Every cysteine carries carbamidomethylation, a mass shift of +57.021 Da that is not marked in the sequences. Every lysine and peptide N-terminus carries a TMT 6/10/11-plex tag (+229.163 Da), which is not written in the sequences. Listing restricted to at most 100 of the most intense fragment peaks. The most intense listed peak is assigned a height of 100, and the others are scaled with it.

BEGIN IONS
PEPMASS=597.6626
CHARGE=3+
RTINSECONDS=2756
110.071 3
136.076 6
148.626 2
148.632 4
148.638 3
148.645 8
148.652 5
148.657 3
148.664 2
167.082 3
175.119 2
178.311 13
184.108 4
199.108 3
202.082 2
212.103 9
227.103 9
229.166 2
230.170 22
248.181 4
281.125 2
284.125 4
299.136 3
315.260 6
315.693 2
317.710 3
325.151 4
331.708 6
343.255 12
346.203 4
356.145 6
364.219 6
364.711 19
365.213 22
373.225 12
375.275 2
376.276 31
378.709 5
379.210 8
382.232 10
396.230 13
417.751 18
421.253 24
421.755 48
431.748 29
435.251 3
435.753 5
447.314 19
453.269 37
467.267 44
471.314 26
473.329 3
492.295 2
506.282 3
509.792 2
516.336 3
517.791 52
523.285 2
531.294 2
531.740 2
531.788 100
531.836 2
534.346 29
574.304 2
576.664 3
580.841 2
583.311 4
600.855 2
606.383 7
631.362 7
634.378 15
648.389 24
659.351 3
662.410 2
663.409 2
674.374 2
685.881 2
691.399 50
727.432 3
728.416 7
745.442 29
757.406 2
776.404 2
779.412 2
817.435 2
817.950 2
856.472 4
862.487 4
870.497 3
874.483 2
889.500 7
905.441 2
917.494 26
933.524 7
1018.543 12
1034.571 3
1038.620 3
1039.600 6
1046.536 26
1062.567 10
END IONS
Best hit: IQYGPEEPNSAK, 99%
PTMs: only the fixed ones; Elemental formula: C74[13C]8H129N17[15N]2O25; Error: +2.4 ppm; Matched intensity: 42%; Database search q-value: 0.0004; Observed mass: 1789.966 Da; Residues the ladder does not order: P5-E6
Assigned peaks:
- imm. Y, 136.08
- cleaved tag, 230.17
- int. PNS-H2O, 281.13
- int. GPE, 284.13
- int. PNS, 299.14
- a1, 315.26
- y4-H2O²⁺, 315.69
- b1, 343.26
- int. PEE, 356.15
- y5-H2O²⁺, 364.22
- y5-NH3²⁺, 364.71
- y5²⁺, 373.23
- y1, 376.28
- y2, 447.31
- b2, 471.31
- y3-H2O, 516.34
- y3, 534.35
- a3, 606.38
- y4-NH3, 631.36
- b3, 634.38
- y4, 648.39
- a4, 663.41
- b4-NH3, 674.37
- b4, 691.40
- y5-H2O, 727.43
- y5-NH3, 728.42
- y5, 745.44
- y6-H2O, 856.47
- y6, 874.48
- a6, 889.50
- b6, 917.49
- a7, 1018.54
- b7, 1046.54

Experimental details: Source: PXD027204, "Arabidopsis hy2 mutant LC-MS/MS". The specimen is from Arabidopsis thaliana. Experimental condition: strain: Col-4; material: seedlings; genotype: wild type; medium: half-strength Murashige and Skoog, 1% sucrose, agar; fraction: 5. Protein digestion was performed with trypsin. Acquisition: HCD on Orbitrap Fusion Lumos.